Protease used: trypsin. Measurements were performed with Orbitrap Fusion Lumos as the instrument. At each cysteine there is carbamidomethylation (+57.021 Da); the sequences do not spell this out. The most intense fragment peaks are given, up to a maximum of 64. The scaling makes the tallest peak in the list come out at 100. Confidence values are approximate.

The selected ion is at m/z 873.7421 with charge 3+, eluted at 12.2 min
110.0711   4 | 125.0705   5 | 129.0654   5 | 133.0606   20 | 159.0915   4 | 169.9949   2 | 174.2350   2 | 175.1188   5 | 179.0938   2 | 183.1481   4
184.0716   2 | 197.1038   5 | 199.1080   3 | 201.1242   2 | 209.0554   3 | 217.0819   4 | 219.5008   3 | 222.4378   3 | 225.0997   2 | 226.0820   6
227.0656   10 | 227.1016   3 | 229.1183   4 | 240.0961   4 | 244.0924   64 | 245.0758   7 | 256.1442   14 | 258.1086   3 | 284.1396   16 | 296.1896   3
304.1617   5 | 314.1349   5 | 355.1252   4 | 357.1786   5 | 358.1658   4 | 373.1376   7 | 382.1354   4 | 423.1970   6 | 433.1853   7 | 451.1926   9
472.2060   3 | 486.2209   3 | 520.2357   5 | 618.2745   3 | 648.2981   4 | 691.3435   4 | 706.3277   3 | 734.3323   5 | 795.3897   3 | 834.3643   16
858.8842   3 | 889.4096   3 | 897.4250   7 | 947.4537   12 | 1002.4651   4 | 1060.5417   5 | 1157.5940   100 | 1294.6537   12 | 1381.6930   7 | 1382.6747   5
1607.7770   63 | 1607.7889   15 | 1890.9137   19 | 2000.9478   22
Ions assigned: 175.1188 [y1], 304.1617 [y2], 520.2357 [y4], 648.2981 [y5], 834.3643 [y6], 947.4537 [y7], 1060.5417 [y8], 1157.5940 [y9], 1294.6537 [y10], 1381.6930 [y11], 691.3435 [y11++], 1607.7770 [y13], 897.4250 [y14++], 1890.9137 [y15], 244.0924 [b2], 357.1786 [b3], 472.2060 [b4], 795.3897 [y13-H2O++], 2000.9478 [y16-H2O], 226.0820 [b2-H2O], 227.0656 [b2-NH3], 197.1038 [int. SH-CO], 199.1080 [int. PE-CO], 201.1242 [int. ID-CO], 217.0819 [int. ES], 225.0997 [int. SH], 227.1016 [int. PE], 229.1183 [int. ID], 240.0961 [int. EQ-H2O], 245.0758 [int. DE], 256.1442 [int. PW-CO], 258.1086 [int. EQ], 284.1396 [int. PW], 314.1349 [int. PES], 355.1252 [int. DEQ-H2O], 373.1376 [int. DEQ], 451.1926 [int. PESH], 486.2209 [int. QIDE], 110.0711 [H immonium], 159.0915 [W immonium]
Peptide: DQIDEQPWPESHPIIWQSEER (0.99)
Mods: none | Elemental formula: C116H167N31O39 | Monoisotopic mass: 2618.2037 Da | Explained intensity: 81% | Backbone bonds with an ion: 16 of 20 | Measured neutral mass: 2618.204 Da | Order not fixed by the main ion series: D1-Q2, E5-Q6, P9-E10, S18-E19